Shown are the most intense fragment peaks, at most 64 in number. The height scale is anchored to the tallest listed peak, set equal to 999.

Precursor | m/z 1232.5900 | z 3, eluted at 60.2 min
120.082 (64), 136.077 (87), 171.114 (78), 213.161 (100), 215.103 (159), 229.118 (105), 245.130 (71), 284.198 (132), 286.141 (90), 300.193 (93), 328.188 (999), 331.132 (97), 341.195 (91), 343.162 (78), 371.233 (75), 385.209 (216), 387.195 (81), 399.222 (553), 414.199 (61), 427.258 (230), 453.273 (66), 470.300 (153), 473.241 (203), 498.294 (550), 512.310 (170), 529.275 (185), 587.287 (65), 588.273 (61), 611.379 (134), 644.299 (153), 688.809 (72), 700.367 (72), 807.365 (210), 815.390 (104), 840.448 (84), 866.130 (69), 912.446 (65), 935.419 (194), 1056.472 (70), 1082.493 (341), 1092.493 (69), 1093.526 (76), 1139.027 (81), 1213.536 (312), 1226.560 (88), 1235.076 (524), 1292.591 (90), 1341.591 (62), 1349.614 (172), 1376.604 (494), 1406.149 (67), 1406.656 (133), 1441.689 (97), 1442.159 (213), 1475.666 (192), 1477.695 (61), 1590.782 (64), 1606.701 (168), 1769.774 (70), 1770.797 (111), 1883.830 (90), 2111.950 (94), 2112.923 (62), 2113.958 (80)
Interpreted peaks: 341.20 = y3 +HGK | 529.28 = y5 +ST | 644.30 = y6 +D | 807.37 = y7 +Y | 935.42 = y8 +Q | 1082.49 = y9 +F | 1213.54 = y10 +M | 1376.60 = y11 +Y | 688.81 = y11++ | 1475.67 = y12 +V | 1606.70 = y13 +M | 1769.77 = y14 +Y | 1883.83 = y15 +N | 2111.95 = y17 +DL | 1056.47 = y17++ | 1235.08 = y20++ +PFI | 1292.59 = y21++ +D | 1349.61 = y22++ +N | 1406.15 = y23++ +I | 1441.69 = y24++ +A | 387.20 = b4 | 1226.56 = parent-NH3+++ | 171.11 = int. VA | 213.16 = int. IV | 215.10 = int. VD | 229.12 = int. DI | 245.13 = int. PF | 284.20 = int. IVA | 328.19 = int. VDI | 343.16 = int. IND | 399.22 = int. DIVA | 414.20 = int. AIND | 427.26 = int. VDIV | 473.24 = int. DPFI | 700.37 = int. PFIDLN | 120.08 = imm(F) | 136.08 = imm(Y) | 1406.66 = y23++ 13C
Putative peptide: NSGKVDIVAINDPFIDLNYMVYMFQYDSTHGK as its M+1 isotope, probability 0.85
Elemental formula: C167H248N40O51S2 | Source protein: Glyceraldehyde-3-phosphate dehydrogenase (GAPDH, P04406) | Residues: 24-55 | Species: Homo sapiens | Stretches of unproven order: N1-K4, V5-V8, P13-I15, D16-L17, S28-T29, H30-K32

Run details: Sampled organism(s): Homo sapiens. Method used for fragmentation: HCD.